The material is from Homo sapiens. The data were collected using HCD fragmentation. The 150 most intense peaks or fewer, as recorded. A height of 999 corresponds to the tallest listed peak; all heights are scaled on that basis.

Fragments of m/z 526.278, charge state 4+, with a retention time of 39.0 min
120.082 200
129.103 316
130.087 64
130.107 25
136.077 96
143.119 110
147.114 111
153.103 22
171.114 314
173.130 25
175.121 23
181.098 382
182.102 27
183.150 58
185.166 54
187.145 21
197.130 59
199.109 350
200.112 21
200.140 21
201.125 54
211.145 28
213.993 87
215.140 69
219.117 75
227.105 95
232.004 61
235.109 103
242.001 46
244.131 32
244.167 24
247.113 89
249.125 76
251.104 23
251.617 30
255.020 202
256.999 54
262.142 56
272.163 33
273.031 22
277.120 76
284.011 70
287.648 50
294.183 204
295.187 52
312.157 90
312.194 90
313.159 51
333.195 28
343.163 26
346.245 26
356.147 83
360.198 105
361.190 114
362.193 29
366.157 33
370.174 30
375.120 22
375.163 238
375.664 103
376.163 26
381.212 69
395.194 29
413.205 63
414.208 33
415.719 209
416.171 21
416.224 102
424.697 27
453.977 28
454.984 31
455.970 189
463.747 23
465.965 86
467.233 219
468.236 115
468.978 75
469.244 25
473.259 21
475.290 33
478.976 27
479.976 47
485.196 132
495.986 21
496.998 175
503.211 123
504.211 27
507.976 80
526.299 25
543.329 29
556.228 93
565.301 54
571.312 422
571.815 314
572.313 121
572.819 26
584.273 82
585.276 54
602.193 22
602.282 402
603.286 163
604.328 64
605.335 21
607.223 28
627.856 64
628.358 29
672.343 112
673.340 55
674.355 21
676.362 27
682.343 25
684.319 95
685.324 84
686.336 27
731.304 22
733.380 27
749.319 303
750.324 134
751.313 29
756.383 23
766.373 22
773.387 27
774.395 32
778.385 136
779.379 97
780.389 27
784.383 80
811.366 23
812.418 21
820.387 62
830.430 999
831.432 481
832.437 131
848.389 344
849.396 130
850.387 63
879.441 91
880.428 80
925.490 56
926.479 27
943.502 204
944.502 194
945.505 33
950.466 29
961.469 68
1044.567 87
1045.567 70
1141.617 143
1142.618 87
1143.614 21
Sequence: KDGDSVM(+15.99)VLPTIPEEEAKK
Assignment confidence: very high, 99%
Mods: oxidation on M7
Formula: C90H152N22O33S
Theoretical neutral mass: 2101.0613 Da
Intensity explained: 63%
Source protein: Peroxiredoxin-6 (PRDX6, P30041)
Species: Homo sapiens
Measured neutral mass: 2101.083 Da
Order not fixed by the main ion series: K1-D2, G3-S5, T11-I12, A17-K18
Labelled peaks:
* 129.103 = y1-H2O+
* 130.087 = y1-NH3+
* 130.107 = y1-H2O+ isotope
* 147.114 = y1+
* 171.114 = int. PT-CO
* 181.098 = int. PT-H2O
* 182.102 = int. PT-H2O isotope
* 183.150 = int. LP-CO
* 187.145 = int. TI-CO
* 197.130 = int. TI-H2O
* 199.109 = int. PT
* 200.112 = int. PT isotope
* 200.140 = int. AK
* 211.145 = int. LP
* 215.140 = int. TI
* 219.117 = int. VM(+15.99)-CO
* 227.105 = b2-NH3+
* 244.131 = b2+
* 247.113 = int. VM(+15.99)
* 294.183 = int. LPT-H2O
* 295.187 = int. LPT-H2O isotope
* 312.194 = int. LPT
* 346.245 = y3+
* 356.147 = int. PEE
* 360.198 = int. M(+15.99)VL
* 366.157 = b7-H2O++
* 375.163 = b7++
* 375.664 = b7++ isotope
* 376.163 = b7++ 2nd isotope
* 381.212 = y10+++
* 415.719 = y7++
* 416.224 = y7++ isotope
* 424.697 = b8++
* 463.747 = y8-NH3++
* 475.290 = y4+
* 503.211 = b5+
* 504.211 = b5+ isotope
* 556.228 = int. PEEEA
* 571.312 = y10++
* 571.815 = y10++ isotope
* 572.313 = y10++ 2nd isotope
* 572.819 = y10++ 3rd isotope
* 584.273 = b6-H2O+
* 585.276 = b6-H2O+ isotope
* 602.282 = b6+
* 603.286 = b6+ isotope
* 604.328 = y5+
* 605.335 = y5+ isotope
* 627.856 = y11++
* 628.358 = y11++ isotope
* 685.324 = b7-CH4SO+
* 731.304 = b7-H2O+
* 733.380 = y6+
* 749.319 = b7+
* 750.324 = b7+ isotope
* 784.383 = b8-CH4SO+
* 812.418 = y7-H2O+
* 820.387 = a8+
* 830.430 = y7+
* 831.432 = y7+ isotope
* 832.437 = y7+ 2nd isotope
* 848.389 = b8+
* 849.396 = b8+ isotope
* 961.469 = b9+
* 1044.567 = y9+
* 1045.567 = y9+ isotope
* 1141.617 = y10+
* 1142.618 = y10+ isotope
* 1143.614 = y10+ 2nd isotope